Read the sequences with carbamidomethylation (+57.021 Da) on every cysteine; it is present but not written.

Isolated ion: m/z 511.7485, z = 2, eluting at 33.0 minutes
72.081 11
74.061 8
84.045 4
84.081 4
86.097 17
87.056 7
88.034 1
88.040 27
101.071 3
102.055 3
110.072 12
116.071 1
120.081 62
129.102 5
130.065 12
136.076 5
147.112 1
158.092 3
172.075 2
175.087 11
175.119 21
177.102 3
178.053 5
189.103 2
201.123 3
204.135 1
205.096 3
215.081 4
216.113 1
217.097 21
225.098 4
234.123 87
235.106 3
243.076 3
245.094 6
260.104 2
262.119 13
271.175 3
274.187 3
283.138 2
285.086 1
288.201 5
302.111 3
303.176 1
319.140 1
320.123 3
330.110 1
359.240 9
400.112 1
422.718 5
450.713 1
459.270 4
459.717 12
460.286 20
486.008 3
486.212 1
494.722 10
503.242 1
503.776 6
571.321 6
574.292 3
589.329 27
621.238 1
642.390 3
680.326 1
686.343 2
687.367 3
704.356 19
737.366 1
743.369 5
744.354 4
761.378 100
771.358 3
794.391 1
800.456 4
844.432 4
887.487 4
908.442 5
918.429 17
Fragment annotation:
* 175.119 = y1
* 288.201 = y2
* 359.240 = y3
* 460.286 = y4
* 589.329 = y5
* 704.356 = y6
* 761.378 = y7
* 908.442 = y8
* 262.119 = b2
* 319.140 = b3
* 158.092 = y1-NH3
* 271.175 = y2-NH3
* 571.321 = y5-H2O
* 686.343 = y6-H2O
* 743.369 = y7-H2O
* 744.354 = y7-NH3
* 245.094 = b2-NH3
* 302.111 = b3-NH3
* 87.056 = a1
* 234.123 = a2
* 177.102 = int(FG-CO)
* 205.096 = int(FG)
* 320.123 = int(FGD)
* 74.061 = imm T
* 84.045 = imm E-H2O
* 86.097 = imm L/I
* 88.040 = imm D
* 102.055 = imm E
* 120.081 = imm F
Leading candidate: NFGDETALR, probability 99%
PTMs: none
Theoretical neutral mass: 1021.4829 Da
Error: -0.4 ppm
Explained intensity: 69%
Bond coverage: 8 of 8
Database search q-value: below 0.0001
Protein match: CRP/FNR family transcriptional regulator (RAM_16465, A0A9R0NW85)
Position in protein: 93-101
Measured neutral mass: 1021.482 Da
Stretches of unproven order: none

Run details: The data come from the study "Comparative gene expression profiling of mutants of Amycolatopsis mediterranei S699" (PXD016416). The sample material stems from Amycolatopsis mediterranei S699. Sample conditions: material: cells. Digested with trypsin. Data acquired on Q Exactive.